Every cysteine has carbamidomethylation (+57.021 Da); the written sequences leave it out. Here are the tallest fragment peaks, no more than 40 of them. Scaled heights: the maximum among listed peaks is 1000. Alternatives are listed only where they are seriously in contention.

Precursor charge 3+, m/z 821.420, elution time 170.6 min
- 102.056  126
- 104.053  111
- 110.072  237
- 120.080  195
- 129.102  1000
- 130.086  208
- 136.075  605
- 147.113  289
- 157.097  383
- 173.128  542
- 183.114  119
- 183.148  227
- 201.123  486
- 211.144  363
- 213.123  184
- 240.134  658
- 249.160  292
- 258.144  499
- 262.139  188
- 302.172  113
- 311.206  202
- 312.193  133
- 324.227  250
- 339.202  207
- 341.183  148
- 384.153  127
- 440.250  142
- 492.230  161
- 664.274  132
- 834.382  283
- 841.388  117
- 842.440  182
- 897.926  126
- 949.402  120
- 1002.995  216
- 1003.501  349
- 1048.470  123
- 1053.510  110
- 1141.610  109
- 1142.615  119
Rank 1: GVTVTPLLLGYHYVDGIGDTEDK (prob. 99%)
PTMs: none; Molecular formula: C111H172N26O37; Calculated monoisotopic mass: 2461.2377 Da; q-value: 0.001; Termini: one end was not made by the enzyme
Fragment ions: 102.056 (Imm-E) | 110.072 (Imm-H) | 129.102 (a2) | 130.086 (y1-NH3) | 136.075 (Imm-Y) | 147.113 (y1) | 157.097 (b2) | 173.128 (int(VT-CO)) | 183.114 (int(VT-H2O)) | 183.148 (int(PL-CO)) | 201.123 (int(VT)) | 211.144 (int(PL)) | 240.134 (b3-H2O) | 258.144 (b3) | 262.139 (y2) | 302.172 (int(TVT)) | 312.193 (int(TPL)) | 324.227 (int(PLL)) | 339.202 (b4-H2O) | 440.250 (b5-H2O) | 492.230 (y4) | 664.274 (y6) | 834.382 (y8) | 841.388 (y15 2+) | 897.926 (y16 2+) | 949.402 (y9) | 1002.995 (y18 2+) | 1003.501 (y18 2+ M+1) | 1048.470 (y10)

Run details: The protein sample was treated with trypsin for digestion. Setup: Q Exactive, HCD.